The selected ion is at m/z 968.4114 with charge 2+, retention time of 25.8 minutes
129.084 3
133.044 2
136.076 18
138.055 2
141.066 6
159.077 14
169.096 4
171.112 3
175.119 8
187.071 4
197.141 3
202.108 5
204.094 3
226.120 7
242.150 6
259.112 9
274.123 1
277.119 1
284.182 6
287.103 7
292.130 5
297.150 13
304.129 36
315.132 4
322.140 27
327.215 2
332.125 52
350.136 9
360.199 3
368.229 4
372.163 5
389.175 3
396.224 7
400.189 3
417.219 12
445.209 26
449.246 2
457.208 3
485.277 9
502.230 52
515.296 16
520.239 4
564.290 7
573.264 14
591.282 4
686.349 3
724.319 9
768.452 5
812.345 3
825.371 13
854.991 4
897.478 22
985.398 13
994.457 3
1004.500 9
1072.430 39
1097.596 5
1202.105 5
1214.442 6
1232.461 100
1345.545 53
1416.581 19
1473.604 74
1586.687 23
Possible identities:
1) E(+57.02)YLGAIC(+57.02)SC(+57.02)TC(+57.02)FGGQR (85%)
Modified residues: carbamidomethylation on E1, carbamidomethylation on C7, carbamidomethylation on C9 and carbamidomethylation on C11
Molecular formula: C79H122N24O27S3
Error: +0.5 ppm
Matched intensity: 73%
Cleavages seen: 13 of 15
Organism: Homo sapiens
Neutral mass: 1934.808 Da
Residues the ladder does not order: E1-Y2, G14-Q15
Peaks accounted for:
* 133.044 = imm C(cam)
* 136.076 = imm Y
* 159.077 = a1
* 171.112 = int. LG
* 175.119 = y1
* 242.150 = int. LGA
* 274.123 = int. IC(+57.02)
* 322.140 = a2
* 332.125 = b2-H2O
* 350.136 = b2
* 360.199 = y3
* 417.219 = y4
* 445.209 = b3-H2O
* 502.230 = b4-H2O
* 520.239 = b4
* 564.290 = y5
* 573.264 = b5-H2O
* 591.282 = b5
* 686.349 = b6-H2O
* 724.319 = y6
* 825.371 = y7
* 985.398 = y8
* 1072.430 = y9
* 1214.442 = y10-H2O
* 1232.461 = y10
* 1345.545 = y11
* 1416.581 = y12
* 1473.604 = y13
* 1586.687 = y14

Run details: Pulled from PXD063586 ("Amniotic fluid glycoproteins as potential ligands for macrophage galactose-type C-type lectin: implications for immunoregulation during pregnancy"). Organism: Homo sapiens. The sample: material: amniotic fluid. Digestion: trypsin. MS instrument: Orbitrap Exploris 480.